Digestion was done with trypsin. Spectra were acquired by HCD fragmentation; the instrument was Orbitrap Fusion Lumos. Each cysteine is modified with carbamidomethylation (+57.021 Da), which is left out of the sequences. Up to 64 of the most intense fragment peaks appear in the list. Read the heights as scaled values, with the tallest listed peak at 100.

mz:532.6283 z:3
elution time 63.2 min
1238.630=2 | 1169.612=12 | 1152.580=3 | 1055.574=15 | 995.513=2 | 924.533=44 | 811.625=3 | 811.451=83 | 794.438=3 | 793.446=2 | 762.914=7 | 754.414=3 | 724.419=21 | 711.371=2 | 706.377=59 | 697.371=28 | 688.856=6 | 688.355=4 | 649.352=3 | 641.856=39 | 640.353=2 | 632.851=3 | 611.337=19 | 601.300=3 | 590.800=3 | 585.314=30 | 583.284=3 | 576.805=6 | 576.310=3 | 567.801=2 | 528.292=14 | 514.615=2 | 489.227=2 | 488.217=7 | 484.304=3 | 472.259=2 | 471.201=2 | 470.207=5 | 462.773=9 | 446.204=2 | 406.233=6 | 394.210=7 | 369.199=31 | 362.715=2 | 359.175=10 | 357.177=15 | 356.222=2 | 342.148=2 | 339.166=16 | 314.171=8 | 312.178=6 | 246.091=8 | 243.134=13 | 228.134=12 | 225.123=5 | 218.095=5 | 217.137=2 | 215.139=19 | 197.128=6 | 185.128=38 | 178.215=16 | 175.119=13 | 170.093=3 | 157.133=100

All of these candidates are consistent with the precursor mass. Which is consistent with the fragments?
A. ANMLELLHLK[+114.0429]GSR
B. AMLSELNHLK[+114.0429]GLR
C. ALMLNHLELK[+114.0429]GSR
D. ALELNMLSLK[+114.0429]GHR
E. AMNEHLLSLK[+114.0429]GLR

ALELNMLSLK[+114.0429]GHR, candidate D.

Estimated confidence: 99%
Fragment annotation: y1 at 175.119; y2 at 312.178; y3 at 369.199; y4 at 611.337; y5 at 724.419; y5(2+) at 362.715; y6 at 811.451; y6(2+) at 406.233; y7 at 924.533; y7(2+) at 462.773; y8 at 1055.574; y8(2+) at 528.292; y9 at 1169.612; y9(2+) at 585.314; y10(2+) at 641.856; y11(2+) at 706.377; y12(2+) at 762.914; b2 at 185.128; b3 at 314.171; y6-H2O at 793.446; y9-H2O(2+) at 576.310; y9-NH3(2+) at 576.805; y10-H2O(2+) at 632.851; y11-H2O(2+) at 697.371; a2 at 157.133; int(LE-CO) at 215.139; int(NM-CO) at 218.095; int(LE-H2O) at 225.123; int(LN) at 228.134; int(LE) at 243.134; int(NM) at 246.091; int(ELN-H2O) at 339.166; int(ELN) at 357.177; int(LNM) at 359.175; int(NMLS) at 446.204; int(LNML) at 472.259; int(ELNM) at 488.217